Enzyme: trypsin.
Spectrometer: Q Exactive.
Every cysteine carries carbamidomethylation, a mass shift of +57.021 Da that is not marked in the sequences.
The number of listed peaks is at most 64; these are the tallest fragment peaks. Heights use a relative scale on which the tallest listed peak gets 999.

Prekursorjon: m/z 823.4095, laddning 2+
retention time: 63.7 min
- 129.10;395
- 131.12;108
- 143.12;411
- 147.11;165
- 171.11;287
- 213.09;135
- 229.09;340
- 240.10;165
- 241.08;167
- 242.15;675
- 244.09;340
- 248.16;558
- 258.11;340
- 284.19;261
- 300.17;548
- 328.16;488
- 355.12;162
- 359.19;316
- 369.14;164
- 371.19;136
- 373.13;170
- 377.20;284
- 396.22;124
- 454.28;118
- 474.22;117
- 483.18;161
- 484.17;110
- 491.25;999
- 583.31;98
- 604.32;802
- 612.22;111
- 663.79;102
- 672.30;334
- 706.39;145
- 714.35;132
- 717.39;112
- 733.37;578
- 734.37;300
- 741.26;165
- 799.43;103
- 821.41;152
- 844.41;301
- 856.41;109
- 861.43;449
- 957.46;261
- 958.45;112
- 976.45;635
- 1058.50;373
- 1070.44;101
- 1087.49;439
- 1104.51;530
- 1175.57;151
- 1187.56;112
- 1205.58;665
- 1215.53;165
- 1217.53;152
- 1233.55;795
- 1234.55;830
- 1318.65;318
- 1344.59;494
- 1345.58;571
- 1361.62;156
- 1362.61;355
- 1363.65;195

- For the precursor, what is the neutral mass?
  Subtract 1.00728 from the m/z and multiply the result by 2: 1644.804 Da.

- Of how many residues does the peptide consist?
  The peptide is 16 residues long.

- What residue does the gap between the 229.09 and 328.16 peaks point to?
  The gap is 99.07, which matches valine (V), residue mass 99.07.

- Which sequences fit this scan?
  GGNVIFTTGTDEHGLK, probability 0.99

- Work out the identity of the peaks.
  129.10 y1-H2O; 147.11 y1; 229.09 b3; 300.17 a4; 328.16 b4; 454.28 y4; 583.31 y5; 856.41 y8; 957.46 y9; 1058.50 y10; 1187.56 y11-H2O; 1205.58 y11; 1318.65 y12
Further peaks fit a co-eluting peptide: GLIQEQDQELNETK/2 at m/z 822.91, with 171.11 b2; 248.16 y2; 284.19 b3; 377.20 y3; 491.25 y4; 604.32 y5; 733.37 y6; 861.43 y7; 976.45 y8; 1104.51 y9; 1233.55 y10